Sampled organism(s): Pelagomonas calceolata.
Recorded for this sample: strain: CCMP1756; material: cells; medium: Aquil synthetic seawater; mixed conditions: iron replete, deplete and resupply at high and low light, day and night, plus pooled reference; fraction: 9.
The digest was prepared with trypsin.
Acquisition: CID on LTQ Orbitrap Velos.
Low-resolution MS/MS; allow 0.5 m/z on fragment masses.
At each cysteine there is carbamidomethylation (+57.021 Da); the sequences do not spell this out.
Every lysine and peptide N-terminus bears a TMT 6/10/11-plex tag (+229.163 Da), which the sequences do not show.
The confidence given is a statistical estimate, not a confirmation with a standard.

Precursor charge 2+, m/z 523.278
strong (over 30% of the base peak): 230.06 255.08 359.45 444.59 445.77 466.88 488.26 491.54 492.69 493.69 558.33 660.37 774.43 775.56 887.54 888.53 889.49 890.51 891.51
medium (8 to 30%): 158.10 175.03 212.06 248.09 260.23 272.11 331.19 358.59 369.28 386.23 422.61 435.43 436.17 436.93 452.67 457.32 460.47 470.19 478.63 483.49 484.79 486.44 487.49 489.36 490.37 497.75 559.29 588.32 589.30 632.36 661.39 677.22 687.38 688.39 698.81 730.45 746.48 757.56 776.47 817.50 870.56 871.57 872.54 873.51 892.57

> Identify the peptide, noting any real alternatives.
EETANPR, 99%

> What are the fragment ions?
158.10 (y1-NH3+) | 175.03 (y1+) | 272.11 (y2+) | 331.19 (a1+) | 386.23 (y3+) | 457.32 (y4+) | 470.19 (b2-H2O+) | 488.26 (b2+) | 489.36 (b2+ 13C) | 558.33 (y5+) | 559.29 (y5+ 13C) | 589.30 (b3+) | 660.37 (b4+) | 687.38 (y6+) | 774.43 (b5+) | 775.56 (b5+ 13C) | 871.57 (b6+) | 872.54 (b6+ 13C)

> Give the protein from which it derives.
sulfate adenylyltransferase (PECAL_4P10340, A0A8J2WZG7), residues 268 to 274; the same sequence is also encoded elsewhere (other genes: 1).

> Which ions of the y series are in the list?
y1, y2, y3, y4, y5 and y6.

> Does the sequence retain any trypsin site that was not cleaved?
It has none.

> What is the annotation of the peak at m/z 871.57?
m/z 871.57 is b6+: the first 6 residues (EETANP), charge 1+.